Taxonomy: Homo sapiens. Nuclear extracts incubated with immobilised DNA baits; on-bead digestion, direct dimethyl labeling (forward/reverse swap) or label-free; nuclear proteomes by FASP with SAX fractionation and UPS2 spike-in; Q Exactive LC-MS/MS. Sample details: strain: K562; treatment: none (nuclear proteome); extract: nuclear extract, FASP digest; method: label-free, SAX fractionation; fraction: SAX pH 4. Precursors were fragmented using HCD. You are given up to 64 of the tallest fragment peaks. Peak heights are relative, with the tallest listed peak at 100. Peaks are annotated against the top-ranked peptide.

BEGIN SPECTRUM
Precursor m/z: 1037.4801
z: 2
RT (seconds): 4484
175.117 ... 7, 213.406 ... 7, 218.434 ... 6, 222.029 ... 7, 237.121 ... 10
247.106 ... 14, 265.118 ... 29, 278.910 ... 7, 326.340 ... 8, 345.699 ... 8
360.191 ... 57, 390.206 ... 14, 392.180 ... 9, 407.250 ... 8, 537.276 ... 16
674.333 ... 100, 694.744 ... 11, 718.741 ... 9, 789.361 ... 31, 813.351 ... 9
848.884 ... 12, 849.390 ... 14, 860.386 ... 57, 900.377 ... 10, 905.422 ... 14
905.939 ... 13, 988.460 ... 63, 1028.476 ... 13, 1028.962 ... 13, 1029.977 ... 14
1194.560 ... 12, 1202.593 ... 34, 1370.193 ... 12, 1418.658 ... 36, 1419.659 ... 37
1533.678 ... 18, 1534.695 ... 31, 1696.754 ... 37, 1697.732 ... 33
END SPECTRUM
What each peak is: 175.117 is y1; 237.121 is a2; 247.106 is b2-18; 265.118 is b2; 360.191 is b3-18; 390.206 is y3; 392.180 is int(IYD); 537.276 is y4; 674.333 is y5; 789.361 is y6; 848.884 is y14^2; 849.390 is y14^2+i; 860.386 is y7; 905.422 is y15^2; 988.460 is y8; 1028.476 is precursor-18^2; 1028.962 is precursor-17^2; 1202.593 is y10; 1418.658 is y12; 1419.659 is y12+i; 1533.678 is y13; 1534.695 is y13+i; 1696.754 is y14
Call: YTIYDSETLQADHFNTR
P(correct): 0.99
Chemical formula: C91H132N24O32
Monoisotopic mass: 2072.9439 Da
Precursor mass error: +0.8 ppm
Backbone bonds with an ion: 12 of 16
Organism: Homo sapiens
Measured neutral mass: 2072.946 Da